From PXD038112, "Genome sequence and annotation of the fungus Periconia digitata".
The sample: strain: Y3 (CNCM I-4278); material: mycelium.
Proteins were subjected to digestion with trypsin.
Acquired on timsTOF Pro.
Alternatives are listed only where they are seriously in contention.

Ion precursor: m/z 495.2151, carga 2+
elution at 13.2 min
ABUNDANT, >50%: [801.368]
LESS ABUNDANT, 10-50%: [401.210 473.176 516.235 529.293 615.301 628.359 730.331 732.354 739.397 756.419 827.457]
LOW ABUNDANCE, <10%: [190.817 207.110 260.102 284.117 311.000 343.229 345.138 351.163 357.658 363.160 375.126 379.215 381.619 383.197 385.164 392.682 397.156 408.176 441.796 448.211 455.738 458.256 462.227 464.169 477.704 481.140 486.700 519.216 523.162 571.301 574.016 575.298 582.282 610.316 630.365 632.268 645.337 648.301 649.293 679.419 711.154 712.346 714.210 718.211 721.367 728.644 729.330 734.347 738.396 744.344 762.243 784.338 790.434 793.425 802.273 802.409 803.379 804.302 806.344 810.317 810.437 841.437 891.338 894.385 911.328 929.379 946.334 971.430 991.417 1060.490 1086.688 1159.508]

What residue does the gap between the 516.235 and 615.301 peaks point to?
Gap: 99.066 | Match: valine (V) | Residue mass: 99.068

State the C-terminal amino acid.
Arginine, R.

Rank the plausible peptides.
  GMADVDPER (firm, 99%)

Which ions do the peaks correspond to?
260.102 (b3) | 375.126 (b4) | 383.197 (y3-18) | 392.682 (y7-17^2) | 401.210 (y3) | 486.700 (precursor-17^2) | 516.235 (y4) | 615.301 (y5) | 730.331 (y6) | 784.338 (y7-17) | 801.368 (y7)

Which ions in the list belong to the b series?
b3 and b4.

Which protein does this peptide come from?
PX domain-containing protein (PDIGIT_LOCUS7442, A0A9W4XMY0), residues 553 to 561.